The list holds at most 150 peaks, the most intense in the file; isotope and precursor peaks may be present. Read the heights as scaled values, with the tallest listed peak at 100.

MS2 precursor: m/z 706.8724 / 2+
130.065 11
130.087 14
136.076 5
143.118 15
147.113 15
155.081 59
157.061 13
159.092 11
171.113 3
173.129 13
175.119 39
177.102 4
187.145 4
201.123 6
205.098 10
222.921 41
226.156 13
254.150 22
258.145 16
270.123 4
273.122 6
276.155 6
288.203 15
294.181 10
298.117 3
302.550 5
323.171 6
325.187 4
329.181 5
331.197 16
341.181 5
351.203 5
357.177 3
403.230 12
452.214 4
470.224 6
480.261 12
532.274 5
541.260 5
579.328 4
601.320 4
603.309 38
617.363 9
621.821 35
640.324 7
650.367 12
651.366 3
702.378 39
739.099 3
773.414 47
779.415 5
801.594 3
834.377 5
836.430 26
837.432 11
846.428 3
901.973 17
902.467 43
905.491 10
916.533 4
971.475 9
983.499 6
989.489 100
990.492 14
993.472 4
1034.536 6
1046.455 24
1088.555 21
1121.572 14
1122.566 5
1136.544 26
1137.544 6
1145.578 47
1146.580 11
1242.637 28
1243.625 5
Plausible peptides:
1. AVPGVSEAVAELDR (99%)
Modifications: none | Molecular formula: C60H101N17O22 | Theoretical neutral mass: 1411.7307 Da | Bonds covered: 11 of 13 | Source protein: Protein TIC110, chloroplastic (KK1_005562, A0A151U0Y1) | Protein's organism: Cajanus cajan | Precursor neutral mass: 1411.730 Da | Order not shown by the fragments: A1-V2, L12-D13
Fragment assignments:
989.489,y(9)
155.081,internal PG
1145.578,y(11)
773.414,y(7)
902.467,y(8)
175.119,y(1)
702.378,y(6)
603.309,y(5)
621.821,y(12)++
1242.637,y(12)
254.150,internal VPG
1088.555,y(10)
143.118,a(2)
990.492,y(9) isotope
403.230,y(3)
1146.580,y(11) isotope
971.475,y(9)-H2O
640.324,b(7)
273.122,y(2)-NH3
470.224,internal PGVSE
341.181,internal PGVS
532.274,y(4)
541.260,internal PGVSEA
325.187,b(4)
171.113,b(2)

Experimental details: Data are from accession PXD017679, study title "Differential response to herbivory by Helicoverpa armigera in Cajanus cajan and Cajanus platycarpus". Sample species: Cajanus cajan. Sample conditions: material: leaf. Enzyme used for proteolysis: trypsin. These spectra were measured on Q Exactive HF.